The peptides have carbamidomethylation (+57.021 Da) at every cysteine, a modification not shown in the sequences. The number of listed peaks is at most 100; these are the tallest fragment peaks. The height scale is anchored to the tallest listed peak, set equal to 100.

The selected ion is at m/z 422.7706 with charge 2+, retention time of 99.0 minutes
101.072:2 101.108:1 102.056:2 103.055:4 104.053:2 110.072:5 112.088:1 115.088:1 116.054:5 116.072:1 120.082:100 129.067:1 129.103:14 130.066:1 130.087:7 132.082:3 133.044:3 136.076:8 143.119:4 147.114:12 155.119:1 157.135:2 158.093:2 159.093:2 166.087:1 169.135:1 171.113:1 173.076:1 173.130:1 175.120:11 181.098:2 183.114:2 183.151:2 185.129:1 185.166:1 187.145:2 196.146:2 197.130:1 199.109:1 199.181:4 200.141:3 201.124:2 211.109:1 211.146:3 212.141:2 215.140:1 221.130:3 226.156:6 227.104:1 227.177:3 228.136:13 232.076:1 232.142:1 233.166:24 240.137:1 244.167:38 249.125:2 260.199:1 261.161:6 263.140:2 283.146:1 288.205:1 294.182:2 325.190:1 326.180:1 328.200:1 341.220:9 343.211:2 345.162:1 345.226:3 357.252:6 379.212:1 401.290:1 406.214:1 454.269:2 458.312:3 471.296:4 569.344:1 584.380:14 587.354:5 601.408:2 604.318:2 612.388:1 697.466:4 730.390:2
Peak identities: {"y(1) +K": 147.114, "y(2) +P": 244.167, "y(3) +L": 357.252, "y(4) +N": 471.296, "y(5) +I": 584.380, "y(6) +L": 697.466, "b(2) +FL": 261.161, "y(1)-H2O": 129.103, "y(1)-NH3": 130.087, "y(2)-H2O": 226.156, "y(4)-NH3": 454.269, "a(2)": 233.166, "internal LP-CO": 183.151, "internal LI-CO": 199.181, "internal IN-CO": 200.141, "internal LP": 211.146, "internal LI": 227.177, "internal IN": 228.136, "internal NLP": 325.190, "internal LIN": 341.220, "imm(K)": 101.108, "imm(F)": 120.082}
Possible sequences:
1. FLINLPK	very high
Mods: none
Chemical formula: C42H69N9O9
Calculated mass: 843.5218 Da
Bonds covered: 6 of 6
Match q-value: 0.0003
Source protein: Arf family guanine nucleotide exchange factor (CAALFM_C703480WA, A0A1D8PRB9)
Taxon: Candida albicans
Measured neutral mass: 843.527 Da
Residues the ladder does not order: none

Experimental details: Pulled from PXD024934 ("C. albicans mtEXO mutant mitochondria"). Sampled organism(s): Candida albicans. Sample conditions: material: isolated mitochondria; extract: FASP trypsin digest. Proteins were cut into peptides with trypsin. Measured on LTQ Orbitrap Elite (HCD).